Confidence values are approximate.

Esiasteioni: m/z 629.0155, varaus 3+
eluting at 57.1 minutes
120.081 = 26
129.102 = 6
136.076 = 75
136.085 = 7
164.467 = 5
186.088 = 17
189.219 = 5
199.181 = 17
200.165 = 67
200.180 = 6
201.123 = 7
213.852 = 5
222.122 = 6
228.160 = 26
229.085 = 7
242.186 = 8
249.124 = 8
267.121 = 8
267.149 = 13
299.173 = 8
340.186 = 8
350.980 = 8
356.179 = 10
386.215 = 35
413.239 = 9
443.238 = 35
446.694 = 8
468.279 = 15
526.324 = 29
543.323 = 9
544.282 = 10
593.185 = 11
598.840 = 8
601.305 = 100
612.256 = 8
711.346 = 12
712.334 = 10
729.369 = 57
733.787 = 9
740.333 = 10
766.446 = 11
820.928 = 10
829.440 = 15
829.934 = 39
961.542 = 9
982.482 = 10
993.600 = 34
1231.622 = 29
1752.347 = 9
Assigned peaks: y4+ 386.215, y5+ +G 443.238, y5++ 222.122, y6+ +T 544.282, y7+ +G 601.305, y8+ +Q 729.369, y12+ 1231.622, y16++ 829.934, b4+ 413.239, b5+ +I 526.324, b9+ 993.600, y8-H2O+ 711.346, y8-NH3+ 712.334, y8-H2O++ 356.179, y16-H2O++ 820.928, a2+ 199.181, internal-QG 186.088, internal-IK 242.186, internal-PEL 340.186, internal-Q[Deamidated]IKP 468.279, immonium Y 136.076
Assignment: LIGQ[Deamidated]IKPELYQGTGPGGR (99%)
Mods: deamidation on Q4
Intensity explained: 63%
Source protein: Synaptotagmin-3 (SYT3, Q9BQG1)
Residues: 266-283
Measured neutral mass: 1884.025 Da
Stretches of unproven order: G3-Q4, P7-L9, P15-R18

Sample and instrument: Sample source (organism): Homo sapiens. Proteins were cut into peptides with trypsin. Fragmented using HCD.